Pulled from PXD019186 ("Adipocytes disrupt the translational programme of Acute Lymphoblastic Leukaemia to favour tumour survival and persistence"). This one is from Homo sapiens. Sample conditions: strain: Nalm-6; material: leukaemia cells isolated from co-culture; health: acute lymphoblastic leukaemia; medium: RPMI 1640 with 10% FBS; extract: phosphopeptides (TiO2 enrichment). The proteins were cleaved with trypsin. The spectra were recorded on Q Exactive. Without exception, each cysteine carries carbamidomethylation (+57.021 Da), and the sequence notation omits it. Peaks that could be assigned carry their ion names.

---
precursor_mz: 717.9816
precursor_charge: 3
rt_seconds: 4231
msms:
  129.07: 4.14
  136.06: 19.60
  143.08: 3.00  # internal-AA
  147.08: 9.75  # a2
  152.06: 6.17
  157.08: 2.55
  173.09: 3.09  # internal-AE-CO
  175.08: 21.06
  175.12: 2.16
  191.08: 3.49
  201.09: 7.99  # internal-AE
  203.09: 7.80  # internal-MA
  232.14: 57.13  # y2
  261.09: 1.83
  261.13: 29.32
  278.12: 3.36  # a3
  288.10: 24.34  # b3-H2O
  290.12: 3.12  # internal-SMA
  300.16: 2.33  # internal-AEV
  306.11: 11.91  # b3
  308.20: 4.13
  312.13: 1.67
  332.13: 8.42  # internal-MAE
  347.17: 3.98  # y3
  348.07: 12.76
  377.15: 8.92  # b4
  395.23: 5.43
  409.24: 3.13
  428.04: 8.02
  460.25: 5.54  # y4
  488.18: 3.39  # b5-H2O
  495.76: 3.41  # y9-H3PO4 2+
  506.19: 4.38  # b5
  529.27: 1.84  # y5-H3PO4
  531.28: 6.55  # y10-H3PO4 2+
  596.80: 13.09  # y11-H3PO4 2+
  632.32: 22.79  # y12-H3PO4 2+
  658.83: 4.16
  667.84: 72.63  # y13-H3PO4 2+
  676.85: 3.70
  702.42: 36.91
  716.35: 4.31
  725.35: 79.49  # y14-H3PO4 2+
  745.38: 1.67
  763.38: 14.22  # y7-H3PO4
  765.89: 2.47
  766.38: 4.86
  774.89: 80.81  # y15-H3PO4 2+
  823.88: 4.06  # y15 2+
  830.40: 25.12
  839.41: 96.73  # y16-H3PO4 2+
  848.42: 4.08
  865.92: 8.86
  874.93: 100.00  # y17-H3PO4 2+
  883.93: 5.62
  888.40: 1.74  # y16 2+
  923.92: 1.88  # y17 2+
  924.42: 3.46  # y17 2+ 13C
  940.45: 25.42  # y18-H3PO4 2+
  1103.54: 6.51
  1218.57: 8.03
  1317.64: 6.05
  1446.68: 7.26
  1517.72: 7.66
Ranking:
1) SSMAEVDAAMAARPHS[Phospho]IDGR 99%
Calculated mass: 2150.9238 Da; Mass error: -0.4 ppm; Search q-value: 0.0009; Taxon: Homo sapiens; Order taken from the database: S1-M3, V6-S16, G19-R20